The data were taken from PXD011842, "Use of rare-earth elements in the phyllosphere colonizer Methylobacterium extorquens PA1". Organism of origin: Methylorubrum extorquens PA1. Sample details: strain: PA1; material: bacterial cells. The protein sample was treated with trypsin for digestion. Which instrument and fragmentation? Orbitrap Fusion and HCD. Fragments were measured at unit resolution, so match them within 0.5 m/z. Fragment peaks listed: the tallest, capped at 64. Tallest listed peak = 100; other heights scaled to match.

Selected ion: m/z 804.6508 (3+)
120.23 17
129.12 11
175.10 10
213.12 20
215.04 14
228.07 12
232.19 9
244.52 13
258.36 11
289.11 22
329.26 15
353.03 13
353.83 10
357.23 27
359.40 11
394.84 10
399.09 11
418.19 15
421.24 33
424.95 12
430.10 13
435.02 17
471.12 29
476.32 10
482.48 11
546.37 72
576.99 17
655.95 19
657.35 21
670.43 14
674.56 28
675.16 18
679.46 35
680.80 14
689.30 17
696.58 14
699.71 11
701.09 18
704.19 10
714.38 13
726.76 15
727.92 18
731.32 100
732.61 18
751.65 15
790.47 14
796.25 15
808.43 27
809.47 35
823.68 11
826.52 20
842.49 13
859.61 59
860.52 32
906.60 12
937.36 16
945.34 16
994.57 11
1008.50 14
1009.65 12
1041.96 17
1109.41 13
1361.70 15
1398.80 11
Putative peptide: N[Deamidated]GFDEDEEGDDETVQGQGAEGGR - 0.95
Explained intensity: 46% | Cleavages seen: 13 of 22 | Residues the ladder does not order: N1-D6, D11-T13, G18-E20
Identified fragments:
120.23 17 imm(F)
129.12 11 ?
175.10 10 y1
213.12 20 ?
215.04 14 ?
228.07 12 ?
232.19 9 y2
244.52 13 ?
258.36 11 ?
289.11 22 y3
329.26 15 ?
353.03 13 ?
353.83 10 ?
357.23 27 ?
359.40 11 ?
394.84 10 ?
399.09 11 ?
418.19 15 y4 or b4-17
421.24 33 ?
424.95 12 ?
430.10 13 ?
435.02 17 ?
471.12 29 ?
476.32 10 ?
482.48 11 ?
546.37 72 y6
576.99 17 ?
655.95 19 ?
657.35 21 y7-17
670.43 14 ?
674.56 28 y7
675.16 18 ?
679.46 35 b6
680.80 14 ?
689.30 17 ?
696.58 14 ?
699.71 11 ?
701.09 18 y14-18^2+
704.19 10 ?
714.38 13 y8-17
726.76 15 ?
727.92 18 b13^2+
731.32 100 y8
732.61 18 ?
751.65 15 ?
790.47 14 b7-18
796.25 15 ?
808.43 27 b7
809.47 35 ?
823.68 11 ?
826.52 20 ?
842.49 13 y9-17
859.61 59 y9
860.52 32 y9 isotope
906.60 12 ?
937.36 16 b8
945.34 16 ?
994.57 11 b9
1008.50 14 ?
1009.65 12 ?
1041.96 17 ?
1109.41 13 b10
1361.70 15 ?
1398.80 11 ?